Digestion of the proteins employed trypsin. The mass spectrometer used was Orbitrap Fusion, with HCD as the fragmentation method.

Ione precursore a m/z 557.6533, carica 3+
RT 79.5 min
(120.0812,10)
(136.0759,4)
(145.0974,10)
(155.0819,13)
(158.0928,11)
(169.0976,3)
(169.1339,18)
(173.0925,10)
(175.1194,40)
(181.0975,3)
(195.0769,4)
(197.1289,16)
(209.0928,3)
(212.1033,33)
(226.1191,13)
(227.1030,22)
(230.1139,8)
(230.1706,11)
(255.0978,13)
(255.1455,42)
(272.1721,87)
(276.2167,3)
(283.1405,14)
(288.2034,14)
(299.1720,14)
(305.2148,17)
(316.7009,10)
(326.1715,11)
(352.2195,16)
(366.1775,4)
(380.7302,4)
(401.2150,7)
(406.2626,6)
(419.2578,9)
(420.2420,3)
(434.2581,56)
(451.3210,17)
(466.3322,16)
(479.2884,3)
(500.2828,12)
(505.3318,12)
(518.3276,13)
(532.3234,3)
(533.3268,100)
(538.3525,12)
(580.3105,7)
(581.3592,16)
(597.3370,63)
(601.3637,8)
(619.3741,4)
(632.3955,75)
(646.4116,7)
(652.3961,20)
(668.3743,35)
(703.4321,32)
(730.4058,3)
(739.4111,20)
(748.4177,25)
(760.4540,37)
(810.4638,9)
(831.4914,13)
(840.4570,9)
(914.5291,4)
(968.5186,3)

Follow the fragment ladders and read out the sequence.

The precursor ion at m/z 557.6533 carries charge 3+, so its neutral mass is 1669.938 Da.

y series from the C-terminal end, starting value H2O + H+ (19.018):
y1 175.1194: +156.1016 = R
y2 272.1721: +97.0527 = P
y3 401.2150: +129.0429 = E
y4 500.2828: +99.0678 = V
y5 597.3370: +97.0542 = P
y6 668.3743: +71.0373 = A
y7 739.4111: +71.0368 = A
y8 840.4570: +101.0459 = T
y? 968.5186: +128.0616 = a gap (could be Q, or A + G, in either order)
Gap from the last y ion to MH+: 702.43 = a gap of unknown composition

With a proton (1.007) as the starting point, the b ladder from the N-terminus reads:
b1 434.2581: +433.2508 = E with the terminal +304.21
b2 533.3268: +99.0687 = V
b3 632.3955: +99.0687 = V
b4 703.4321: +71.0366 = A
b5 760.4540: +57.0219 = G
b6 831.4914: +71.0374 = A

The spectrum is assigned to (tmtpro)-EVVAGATAAPVEPR, calculated mass 1669.932 Da.

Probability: 0.99
Assigned peaks:
533.3268: b2
272.1721: y2
632.3955: b3
597.3370: y5
434.2581: b1
255.1455: y2-NH3
175.1194: y1
760.4540: b5
668.3743: y6
212.1033: GAT-H2O internal
703.4321: b4
227.1030: EP internal
739.4111: y7
169.1339: PV-CO internal
305.2148: cleaved tag
197.1289: PV internal
299.1720: y5(2+)
155.0819: AT-H2O internal
831.4914: b6
500.2828: y4
505.3318: a2
326.1715: PVE internal
158.0928: y1-NH3
173.0925: AT internal
145.0974: AT-CO internal
840.4570: y8
230.1139: GAT internal
401.2150: y3
580.3105: y5-NH3
406.2626: a1
914.5291: b7-H2O
968.5186: y10
169.0976: AP internal
209.0928: EP-H2O internal